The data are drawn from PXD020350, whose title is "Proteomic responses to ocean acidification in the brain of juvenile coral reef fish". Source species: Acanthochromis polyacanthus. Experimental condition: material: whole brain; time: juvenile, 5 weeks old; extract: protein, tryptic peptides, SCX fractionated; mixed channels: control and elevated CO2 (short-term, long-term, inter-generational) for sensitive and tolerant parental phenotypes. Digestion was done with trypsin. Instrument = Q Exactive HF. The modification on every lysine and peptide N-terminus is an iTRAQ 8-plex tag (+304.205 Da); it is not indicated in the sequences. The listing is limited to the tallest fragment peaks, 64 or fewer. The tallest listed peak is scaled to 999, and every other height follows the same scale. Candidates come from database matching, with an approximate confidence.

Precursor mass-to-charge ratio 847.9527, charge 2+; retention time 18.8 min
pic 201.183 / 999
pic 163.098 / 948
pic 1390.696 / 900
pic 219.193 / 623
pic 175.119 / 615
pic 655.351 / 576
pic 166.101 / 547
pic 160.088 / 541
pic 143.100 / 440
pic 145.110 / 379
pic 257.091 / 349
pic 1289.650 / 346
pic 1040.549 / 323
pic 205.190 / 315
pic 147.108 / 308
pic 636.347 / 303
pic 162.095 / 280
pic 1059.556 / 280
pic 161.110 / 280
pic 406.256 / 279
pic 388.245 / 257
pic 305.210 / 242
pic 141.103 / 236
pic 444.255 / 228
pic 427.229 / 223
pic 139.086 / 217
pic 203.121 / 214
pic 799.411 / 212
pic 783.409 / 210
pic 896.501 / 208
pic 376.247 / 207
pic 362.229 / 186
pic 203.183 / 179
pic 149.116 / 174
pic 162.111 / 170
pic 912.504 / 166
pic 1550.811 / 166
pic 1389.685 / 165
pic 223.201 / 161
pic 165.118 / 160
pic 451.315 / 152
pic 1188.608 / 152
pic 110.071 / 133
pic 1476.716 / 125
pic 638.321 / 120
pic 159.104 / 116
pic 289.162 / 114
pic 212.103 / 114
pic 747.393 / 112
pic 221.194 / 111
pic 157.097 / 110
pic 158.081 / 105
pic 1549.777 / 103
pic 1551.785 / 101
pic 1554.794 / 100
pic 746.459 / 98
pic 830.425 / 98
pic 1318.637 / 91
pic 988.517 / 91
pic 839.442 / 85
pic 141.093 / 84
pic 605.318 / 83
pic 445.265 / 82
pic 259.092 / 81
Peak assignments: 175.119: y1, 444.255: y4, 655.351: y6, 783.409: y7, 896.501: y8, 1059.556: y9, 1188.608: y10, 1289.650: y11, 406.256: b1, 636.347: b3, 799.411: b4, 912.504: b5, 1040.549: b6, 427.229: y4-NH3, 638.321: y6-NH3, 839.442: precursor-NH3++, 305.210: intact tag
Top hit: TTEYLQPNPATR (99%)
Modifications: only the fixed ones
Chemical formula: C67[13C]7H119N20[15N]O24
Explained intensity: 28%
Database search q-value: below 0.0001